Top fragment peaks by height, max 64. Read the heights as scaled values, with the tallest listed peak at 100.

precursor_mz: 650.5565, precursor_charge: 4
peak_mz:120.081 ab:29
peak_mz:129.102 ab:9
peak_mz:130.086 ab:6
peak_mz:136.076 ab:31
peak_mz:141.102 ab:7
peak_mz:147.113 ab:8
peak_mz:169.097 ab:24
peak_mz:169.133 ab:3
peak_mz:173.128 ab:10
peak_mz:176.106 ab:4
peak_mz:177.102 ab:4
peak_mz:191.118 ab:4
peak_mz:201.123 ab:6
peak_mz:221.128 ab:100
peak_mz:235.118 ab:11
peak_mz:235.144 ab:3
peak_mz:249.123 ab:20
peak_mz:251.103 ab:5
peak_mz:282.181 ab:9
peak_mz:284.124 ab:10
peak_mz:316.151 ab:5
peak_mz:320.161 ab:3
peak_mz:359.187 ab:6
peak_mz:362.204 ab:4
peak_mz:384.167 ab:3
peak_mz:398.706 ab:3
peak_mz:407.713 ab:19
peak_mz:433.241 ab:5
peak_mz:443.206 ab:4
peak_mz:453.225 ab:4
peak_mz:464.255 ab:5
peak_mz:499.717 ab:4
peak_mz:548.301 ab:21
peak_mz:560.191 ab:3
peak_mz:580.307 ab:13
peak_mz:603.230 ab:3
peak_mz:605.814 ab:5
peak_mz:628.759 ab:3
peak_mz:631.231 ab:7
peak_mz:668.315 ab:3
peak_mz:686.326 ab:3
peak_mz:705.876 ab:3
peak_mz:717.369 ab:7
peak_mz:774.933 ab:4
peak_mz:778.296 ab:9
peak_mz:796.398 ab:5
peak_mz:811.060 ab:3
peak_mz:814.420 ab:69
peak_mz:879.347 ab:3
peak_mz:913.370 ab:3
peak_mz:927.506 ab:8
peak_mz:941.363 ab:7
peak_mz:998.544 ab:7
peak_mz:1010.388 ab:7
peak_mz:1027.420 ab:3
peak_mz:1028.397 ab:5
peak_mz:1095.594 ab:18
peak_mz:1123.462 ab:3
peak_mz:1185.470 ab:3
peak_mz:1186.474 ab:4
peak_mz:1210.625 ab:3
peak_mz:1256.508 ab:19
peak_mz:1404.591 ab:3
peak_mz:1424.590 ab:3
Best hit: TFAFDHC[Carbamidomethyl]FYSLDPALPHFASQK
How sure: secure
Mods: carbamidomethylation on C7
Molecular formula: C122H167N29O33S
Share of listed intensity explained: 81%
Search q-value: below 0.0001
Taxon: Trichoplusia ni
Residues whose order the peaks leave open: T1-F2, F4-C7, F8-Y9, S10-L11, S20-Q21
Interpreted peaks:
y1	147.113
y3	362.204
y4	433.241
y5	580.307
y6	717.369
y6^2+	359.187
y7	814.420
y7^2+	407.713
y8	927.506
y8^2+	464.255
y9	998.544
y10	1095.594
y10^2+	548.301
y11	1210.625
y11^2+	605.814
y13^2+	705.876
b2	249.123
b3	320.161
b7	879.347
y1-H2O	129.102
y1-NH3	130.086
y7-H2O^2+	398.706
a2	221.128
internal PA-CO	141.102
internal PA	169.097
internal SL-CO	173.128
internal SL	201.123
internal PH	235.118
internal YS	251.103
internal PAL	282.181
internal DPA	284.124
internal SLD	316.151
internal HFAS	443.206
internal PHFA	453.225
internal FDHC[Carbamidomethyl]	560.191
internal PHFASQ	668.315
immonium F	120.081
immonium Y	136.076

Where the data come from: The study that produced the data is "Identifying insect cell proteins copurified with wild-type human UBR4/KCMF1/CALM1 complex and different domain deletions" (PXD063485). The biological material was derived from Trichoplusia ni. Conditions of this sample: strain: High Five cells; material: purified recombinant human UBR4/KCMF1/CALM1 complex with copurified insect proteins; extract: HisTrap affinity and size-exclusion purification. Protease: trypsin. The instrument was Orbitrap Exploris 480, and the fragmentation method was HCD.